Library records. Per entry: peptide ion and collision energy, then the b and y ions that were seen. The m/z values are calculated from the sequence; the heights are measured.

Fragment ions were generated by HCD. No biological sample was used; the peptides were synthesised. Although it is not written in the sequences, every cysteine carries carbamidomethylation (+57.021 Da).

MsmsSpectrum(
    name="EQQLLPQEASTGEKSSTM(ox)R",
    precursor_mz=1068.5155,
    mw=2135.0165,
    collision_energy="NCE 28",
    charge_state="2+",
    mass=[258.1085, 386.1670, 499.2511, 597.2661, 612.3351, 725.3610, 762.8516, 819.3936, 875.9356, 911.4251, 939.9649, 1003.9942, 1012.4728, 1099.5048, 1170.5419, 1299.5845, 1524.6959, 1637.7799, 1750.8640],
    h=[5, 23, 35, 5, 25, 4, 39, 11, 7, 4, 4, 4, 4, 7, 9, 4, 100, 9, 4],
    assignment=["b2", "b3", "b4", "y5", "b5", "y6", "y14^2+", "y15^2+", "y16^2+", "y8", "y17^2+", "y18^2+", "y9", "y10", "y11", "y12", "y14", "y15", "y16"]
)

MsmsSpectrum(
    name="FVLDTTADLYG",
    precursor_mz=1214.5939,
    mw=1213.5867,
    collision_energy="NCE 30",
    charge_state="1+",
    mass=[247.1441, 360.2282, 475.2551, 576.3028, 677.3505, 748.3876, 863.4146],
    h=[100, 24, 75, 39, 20, 21, 82],
    assignment=["b2", "b3", "b4", "b5", "b6", "b7", "b8"]
)

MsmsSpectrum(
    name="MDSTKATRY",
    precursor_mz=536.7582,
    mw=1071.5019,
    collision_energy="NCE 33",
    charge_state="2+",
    mass=[182.0812, 247.0747, 319.6847, 334.1067, 338.1823, 370.2085, 413.7245, 435.1544, 439.2299, 446.2213, 471.2380, 510.2671, 563.2494, 634.2865, 638.3621, 739.4097, 826.4418, 941.4687],
    h=[2, 49, 16, 14, 4, 13, 76, 2, 23, 17, 71, 100, 2, 3, 70, 37, 67, 53],
    assignment=["y1", "b2", "y5^2+", "b3", "y2", "y6^2+", "y7^2+", "b4", "y3", "b8^2+", "y8^2+", "y4", "b5", "b6", "y5", "y6", "y7", "y8"]
)

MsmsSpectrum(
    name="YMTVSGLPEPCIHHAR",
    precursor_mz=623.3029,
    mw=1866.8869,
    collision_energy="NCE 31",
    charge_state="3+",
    mass=[175.1190, 246.1561, 260.6406, 295.1111, 383.2150, 396.1588, 445.7243, 520.2739, 558.7720, 615.3140, 633.3580, 643.8248, 687.3408, 736.8750, 787.3988, 793.3886, 852.9191, 890.4413, 1019.4839, 1116.5367, 1286.6422, 1373.6743],
    h=[20, 11, 3, 34, 19, 18, 100, 28, 100, 16, 9, 11, 39, 11, 15, 7, 3, 75, 9, 86, 3, 8],
    assignment=["y1", "y2", "y4^2+", "b2", "y3", "b3", "y7^2+", "y4", "y9^2+", "y10^2+", "y5", "y11^2+", "y12^2+", "y13^2+", "y14^2+", "y6", "y15^2+", "y7", "y8", "y9", "y11", "y12"]
)

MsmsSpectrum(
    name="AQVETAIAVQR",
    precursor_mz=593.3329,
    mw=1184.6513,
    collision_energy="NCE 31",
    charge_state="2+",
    mass=[175.1190, 200.1030, 299.1714, 303.1775, 402.2459, 428.2140, 473.2831, 529.2617, 586.3671, 600.2988, 657.4042, 713.3828, 758.4519, 887.4945, 986.5629],
    h=[6, 100, 20, 7, 9, 5, 28, 2, 26, 3, 26, 1, 49, 62, 71],
    assignment=["y1", "b2", "b3", "y2", "y3", "b4", "y4", "b5", "y5", "b6", "y6", "b7", "y7", "y8", "y9"]
)